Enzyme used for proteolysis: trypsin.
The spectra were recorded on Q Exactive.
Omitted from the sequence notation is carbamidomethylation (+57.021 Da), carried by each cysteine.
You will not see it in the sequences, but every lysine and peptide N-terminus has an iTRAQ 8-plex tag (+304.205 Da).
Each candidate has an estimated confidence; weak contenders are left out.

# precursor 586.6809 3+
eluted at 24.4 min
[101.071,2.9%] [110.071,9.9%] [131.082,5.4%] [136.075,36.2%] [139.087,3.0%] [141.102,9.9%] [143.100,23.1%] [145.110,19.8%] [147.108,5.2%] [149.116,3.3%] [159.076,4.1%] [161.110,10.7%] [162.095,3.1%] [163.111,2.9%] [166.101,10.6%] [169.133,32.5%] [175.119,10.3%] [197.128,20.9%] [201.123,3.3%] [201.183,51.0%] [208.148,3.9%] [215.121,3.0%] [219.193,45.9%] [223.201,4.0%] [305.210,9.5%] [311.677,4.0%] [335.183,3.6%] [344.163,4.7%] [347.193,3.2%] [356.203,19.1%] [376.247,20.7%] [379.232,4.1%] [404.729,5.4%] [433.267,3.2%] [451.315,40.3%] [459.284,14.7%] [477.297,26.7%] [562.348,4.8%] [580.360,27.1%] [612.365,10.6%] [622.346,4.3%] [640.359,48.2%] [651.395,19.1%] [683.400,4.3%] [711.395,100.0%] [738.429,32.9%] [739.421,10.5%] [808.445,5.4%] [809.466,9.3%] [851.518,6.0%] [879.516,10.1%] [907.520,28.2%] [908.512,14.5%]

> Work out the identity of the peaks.
451.32 -> y1 +K; 580.36 -> y2 +E; 651.40 -> y3 +A; 738.43 -> y4 +S; 851.52 -> y5 +I; 376.25 -> b1 +A; 477.30 -> b2 +T; 640.36 -> b3 +Y; 711.40 -> b4 +A; 808.45 -> b5 +P; 907.52 -> b6 +V; 562.35 -> y2-H2O; 459.28 -> b2-H2O; 622.35 -> b3-H2O; 612.37 -> a3; 683.40 -> a4; 879.52 -> precursor 2+; 131.08 -> internal-SA-CO; 159.08 -> internal-SA; 169.13 -> internal-PV-CO; 197.13 -> internal-PV; 201.12 -> internal-IS; 136.08 -> immonium Y; 305.21 -> whole tag

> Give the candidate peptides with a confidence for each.
ATYAPVISAEK
Conf.: 0.99

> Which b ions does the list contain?
b1, b2, b3, b4, b5 and b6.

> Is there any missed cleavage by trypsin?
Count: 0.